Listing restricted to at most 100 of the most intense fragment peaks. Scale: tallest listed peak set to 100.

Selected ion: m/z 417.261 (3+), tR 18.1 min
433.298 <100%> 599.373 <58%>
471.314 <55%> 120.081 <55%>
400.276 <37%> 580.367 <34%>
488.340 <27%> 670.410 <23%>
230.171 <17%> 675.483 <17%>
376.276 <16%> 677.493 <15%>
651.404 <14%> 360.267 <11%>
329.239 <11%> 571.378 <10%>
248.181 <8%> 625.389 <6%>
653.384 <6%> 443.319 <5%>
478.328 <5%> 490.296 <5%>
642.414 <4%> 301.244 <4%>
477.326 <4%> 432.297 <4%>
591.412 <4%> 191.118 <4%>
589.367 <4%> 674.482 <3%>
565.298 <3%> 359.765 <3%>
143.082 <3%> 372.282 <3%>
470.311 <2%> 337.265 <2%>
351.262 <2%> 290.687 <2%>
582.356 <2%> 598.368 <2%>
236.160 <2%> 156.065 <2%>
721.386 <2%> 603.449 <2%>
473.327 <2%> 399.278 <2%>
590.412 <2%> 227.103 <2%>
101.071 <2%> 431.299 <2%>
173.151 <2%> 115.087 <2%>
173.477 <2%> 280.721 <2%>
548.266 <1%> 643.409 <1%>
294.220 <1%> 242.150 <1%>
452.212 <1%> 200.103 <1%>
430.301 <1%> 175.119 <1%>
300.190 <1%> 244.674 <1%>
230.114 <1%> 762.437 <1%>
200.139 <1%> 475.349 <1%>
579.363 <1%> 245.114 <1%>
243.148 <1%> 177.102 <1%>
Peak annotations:
ion	m/z
y1	376.276
y2	433.298
y3	580.367
y3^2+	290.687
y4	651.404
b1	329.239
b2	400.276
b3	471.314
b4	599.373
b5	670.410
y5-NH3	762.437
b5-NH3	653.384
a1	301.244
a2	372.282
a3	443.319
a4	571.378
a5	642.414
prec^2+	625.389
int(AA-CO)	115.087
int(AA)	143.082
int(AQ)	200.103
imm Q	101.071
imm F	120.081
intact tag	230.171
Best match: [+229.1629]-VAAQAFGK[+229.1629]
Posterior probability: 0.99
Modifications: a TMT 6/10/11-plex tag on the N-terminus and a TMT 6/10/11-plex tag on K8
Molecular formula: C52[13C]8H98N12[15N]2O14
Monoisotopic mass: 1248.7596 Da
Intensity explained: 73%
Observed mass: 1248.761 Da

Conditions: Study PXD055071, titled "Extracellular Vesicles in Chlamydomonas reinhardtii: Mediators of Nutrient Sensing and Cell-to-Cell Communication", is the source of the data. Biological source: Chlamydomonas reinhardtii. The study examines extracellular vesicles released by the green microalga Chlamydomonas reinhardtii at different growth stages and under nitrogen depletion. EV proteomes were compared across logarithmic growth, nitrogen depletion and plateau (stationary) stage cultures, each in triplicate. Experimental condition: material: extracellular vesicles from culture medium. Proteins were proteolysed with trypsin. Tandem mass spectra were obtained on Orbitrap Fusion by means of HCD fragmentation.